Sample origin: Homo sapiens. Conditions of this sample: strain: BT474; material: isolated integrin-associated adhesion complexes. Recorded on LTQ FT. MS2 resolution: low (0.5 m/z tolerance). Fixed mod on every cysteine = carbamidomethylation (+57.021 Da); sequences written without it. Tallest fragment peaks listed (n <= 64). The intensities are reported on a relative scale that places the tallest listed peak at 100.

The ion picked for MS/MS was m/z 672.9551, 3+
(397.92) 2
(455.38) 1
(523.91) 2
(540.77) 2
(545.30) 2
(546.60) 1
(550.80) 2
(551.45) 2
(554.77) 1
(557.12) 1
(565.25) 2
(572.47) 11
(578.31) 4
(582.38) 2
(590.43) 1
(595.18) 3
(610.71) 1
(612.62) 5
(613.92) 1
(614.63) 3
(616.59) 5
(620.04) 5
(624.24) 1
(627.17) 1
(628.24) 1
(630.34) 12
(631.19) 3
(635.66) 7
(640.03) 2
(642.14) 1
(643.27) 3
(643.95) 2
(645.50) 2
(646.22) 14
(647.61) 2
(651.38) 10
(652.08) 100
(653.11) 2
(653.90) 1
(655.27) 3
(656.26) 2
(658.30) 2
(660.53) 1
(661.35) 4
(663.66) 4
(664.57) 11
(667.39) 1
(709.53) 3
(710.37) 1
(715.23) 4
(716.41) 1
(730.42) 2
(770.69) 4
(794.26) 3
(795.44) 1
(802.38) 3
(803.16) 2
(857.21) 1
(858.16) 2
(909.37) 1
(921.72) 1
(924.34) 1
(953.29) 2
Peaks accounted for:
* 794.26 = y6
* 523.91 = y8^2+ +HD
* 652.08 = y10^2+ +KQ
* 709.53 = y11^2+ +D
* 802.38 = y12^2+ +W
* 715.23 = b6
* 630.34 = y5-NH3
* 631.19 = y5-NH3 isotope
* 716.41 = b6 isotope
* 795.44 = y6 isotope
ID: IGDQWDKQHDM[Oxidation]GHMM[Oxidation]R (40%); IGDQWDKQHDM[Oxidation]GHM[Oxidation]MR (35%); IGDQWDKQHDMGHM[Oxidation]M[Oxidation]R (25%)
The site of the modification is ambiguous.
Protein's organism: Homo sapiens